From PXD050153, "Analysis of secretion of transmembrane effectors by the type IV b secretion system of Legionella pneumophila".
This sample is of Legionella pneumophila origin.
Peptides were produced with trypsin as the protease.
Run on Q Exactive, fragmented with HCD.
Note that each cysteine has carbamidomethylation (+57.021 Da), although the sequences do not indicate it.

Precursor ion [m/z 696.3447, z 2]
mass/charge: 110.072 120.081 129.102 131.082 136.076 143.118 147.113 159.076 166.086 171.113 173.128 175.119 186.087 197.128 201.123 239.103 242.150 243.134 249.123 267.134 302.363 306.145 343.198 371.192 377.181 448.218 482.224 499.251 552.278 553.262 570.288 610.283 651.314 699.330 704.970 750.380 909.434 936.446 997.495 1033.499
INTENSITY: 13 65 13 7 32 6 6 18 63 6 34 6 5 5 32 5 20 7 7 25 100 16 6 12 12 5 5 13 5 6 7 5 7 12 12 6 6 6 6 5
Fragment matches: y1 +F 166.09, y2 +T 267.13, b3 +AGL 242.15, b4 +E 371.19, b5 +Q 499.25, b6 +A 570.29, b7 +E 699.33, b10 +LNA 997.50, y2-H2O 249.12, y3-H2O 306.15, y4-H2O 377.18, y5-H2O 448.22, b5-NH3 482.22, b6-H2O 552.28, b6-NH3 553.26, b9-NH3 909.43, a4 343.20, internal GT-CO 131.08, internal GL-CO 143.12, internal GT 159.08, internal GL 171.11, internal NA 186.09, internal LE 243.13, imm(F) 120.08
Peptide call: AGLEQAELNAAGTF
Estimated confidence: very strong
PTMs: none | Formula: C60H94N16O22 | Calculated monoisotopic mass: 1390.6729 Da | Precursor error: +1.4 ppm | Cleavages seen: 8 of 13 | Cleavage: one end was not made by the enzyme | Residues the ladder does not order: A1-L3, L8-A10, A11-G12